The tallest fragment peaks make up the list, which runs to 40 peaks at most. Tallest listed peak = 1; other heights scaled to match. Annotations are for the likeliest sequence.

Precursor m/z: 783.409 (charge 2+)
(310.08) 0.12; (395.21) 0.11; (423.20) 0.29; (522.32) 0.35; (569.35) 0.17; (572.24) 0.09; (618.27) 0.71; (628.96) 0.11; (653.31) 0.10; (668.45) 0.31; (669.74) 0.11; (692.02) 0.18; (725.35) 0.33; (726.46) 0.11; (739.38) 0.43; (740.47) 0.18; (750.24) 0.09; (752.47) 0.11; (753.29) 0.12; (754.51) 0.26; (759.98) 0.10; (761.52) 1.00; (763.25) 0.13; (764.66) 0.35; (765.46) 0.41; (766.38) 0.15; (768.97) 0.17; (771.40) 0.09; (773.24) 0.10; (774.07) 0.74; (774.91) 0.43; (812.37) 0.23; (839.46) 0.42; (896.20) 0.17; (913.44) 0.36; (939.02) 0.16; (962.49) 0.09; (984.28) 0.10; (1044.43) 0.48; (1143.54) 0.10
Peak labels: 310.08: b3 | 395.21: a4 | 423.20: b4 | 522.32: b5 | 572.24: y11++ | 628.96: y12++ | 653.31: b6 | 668.45: y6 | 725.35: y7 | 726.46: y7 isotope | 754.51: b7 | 774.07: p-H2O++ | 812.37: y8 | 913.44: y9 | 1044.43: y10 | 1143.54: y11
Possible identities:
#1 [-17.0265]-QVVIVMTSGPSTAHR - 99%
PTMs: cyclisation to pyroglutamate on the N-terminus
Elemental formula: C67H112N20O21S
Calculated monoisotopic mass: 1564.8032 Da
Intensity explained: 41%
Backbone bonds with an ion: 7 of 14
Protein match: Sulfur reduction protein DsrE (BAE27_03035, A0A1E7YPU0)
Protein positions: 13-27
Taxon: Acidithiobacillus caldus
Residues whose order the peaks leave open: Q1-V3, P10-R15

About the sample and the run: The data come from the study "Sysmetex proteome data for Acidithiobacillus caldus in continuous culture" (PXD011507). Sampled organism(s): Acidithiobacillus caldus. For digestion, trypsin was used. The spectra come from LTQ Orbitrap Elite, and fragmentation was by CID. Fragment tolerance: 0.5 m/z.